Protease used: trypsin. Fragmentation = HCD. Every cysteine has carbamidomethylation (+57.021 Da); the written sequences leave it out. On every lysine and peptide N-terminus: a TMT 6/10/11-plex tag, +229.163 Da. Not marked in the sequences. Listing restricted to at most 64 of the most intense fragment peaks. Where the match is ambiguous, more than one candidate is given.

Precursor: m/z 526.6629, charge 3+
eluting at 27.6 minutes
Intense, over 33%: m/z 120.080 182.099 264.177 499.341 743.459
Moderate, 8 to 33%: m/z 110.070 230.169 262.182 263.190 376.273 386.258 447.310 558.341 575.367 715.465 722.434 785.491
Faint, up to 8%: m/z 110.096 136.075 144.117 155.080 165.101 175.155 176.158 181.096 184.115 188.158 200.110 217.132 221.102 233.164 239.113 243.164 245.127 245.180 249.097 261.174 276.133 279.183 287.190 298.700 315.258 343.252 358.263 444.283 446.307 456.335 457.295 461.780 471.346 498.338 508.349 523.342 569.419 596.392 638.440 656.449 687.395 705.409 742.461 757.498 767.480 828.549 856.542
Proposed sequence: GVIPFIFQAK
Match probability: 0.99
Theoretical neutral mass: 1576.9747 Da | Error: -4.9 ppm | Bond coverage: 9 of 9 | Neutral mass: 1576.967 Da | Residues whose order the peaks leave open: none
Fragment annotation: [(376.273, "y1 +K"), (447.310, "y2 +A"), (575.367, "y3 +Q"), (722.434, "y4 +F"), (287.190, "b1 +G"), (386.258, "b2 +V"), (499.341, "b3 +I"), (596.392, "b4 +P"), (743.459, "b5 +F"), (856.542, "b6 +I"), (558.341, "y3-NH3"), (705.409, "y4-NH3"), (358.263, "a2"), (471.346, "a3"), (715.465, "a5"), (828.549, "a6"), (120.080, "immonium F"), (230.169, "tag ion")]